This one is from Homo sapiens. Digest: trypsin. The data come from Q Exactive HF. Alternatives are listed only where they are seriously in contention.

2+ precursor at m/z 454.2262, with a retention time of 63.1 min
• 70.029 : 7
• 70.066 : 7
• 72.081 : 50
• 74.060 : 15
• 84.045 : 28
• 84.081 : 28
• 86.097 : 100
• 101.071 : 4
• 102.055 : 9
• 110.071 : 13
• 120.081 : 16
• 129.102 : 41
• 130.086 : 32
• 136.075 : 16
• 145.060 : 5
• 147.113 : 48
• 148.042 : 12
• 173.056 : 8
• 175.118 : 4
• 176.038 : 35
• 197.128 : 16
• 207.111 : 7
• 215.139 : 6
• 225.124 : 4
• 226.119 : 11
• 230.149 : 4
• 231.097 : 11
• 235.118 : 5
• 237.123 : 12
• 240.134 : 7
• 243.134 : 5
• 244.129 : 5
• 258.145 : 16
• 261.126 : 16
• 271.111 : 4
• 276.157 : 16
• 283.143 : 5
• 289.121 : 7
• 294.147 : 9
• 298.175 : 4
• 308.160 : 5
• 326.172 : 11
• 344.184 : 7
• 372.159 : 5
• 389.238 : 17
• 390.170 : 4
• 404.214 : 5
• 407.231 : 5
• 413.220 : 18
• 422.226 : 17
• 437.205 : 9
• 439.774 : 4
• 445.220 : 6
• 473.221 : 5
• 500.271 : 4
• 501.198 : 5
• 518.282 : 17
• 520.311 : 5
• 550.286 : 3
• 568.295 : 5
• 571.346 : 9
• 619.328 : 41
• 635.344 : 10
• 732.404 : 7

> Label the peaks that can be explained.
ion	m/z
y(1)+	147.11
y(2)+	276.16
y(3)+	389.24
y(4)+	518.28
y(5)+	619.33
b(1)+	176.04
b(2)+	289.12
b(3)+	390.17
y(1)-H2O+	129.10
y(1)-NH3+	130.09
y(2)-H2O+	258.15
y(4)-H2O+	500.27
b(2)-CH4SO+	225.12
b(2)-H2O+	271.11
b(3)-CH4SO+	326.17
b(3)-H2O+	372.16
b(4)-H2O+	501.20
b(5)-CH4SO+	568.30
a(1)+	148.04
a(2)+	261.13
precursor-CH4SO++	422.23
precursor-H2O++	445.22
int(LT-H2O)	197.13
int(LT)	215.14
int(TE)	231.10
int(EL)	243.13
int(LTE)	344.18
int(TELE)	473.22
imm(T)	74.06
imm(E-H2O)	84.05
imm(K-NH3)	84.08
imm(L/I)	86.10
imm(E)	102.06

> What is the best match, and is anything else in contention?
[Formyl]-M[Oxidation]LTELEK
Confidence: strong
Competing matches: nothing close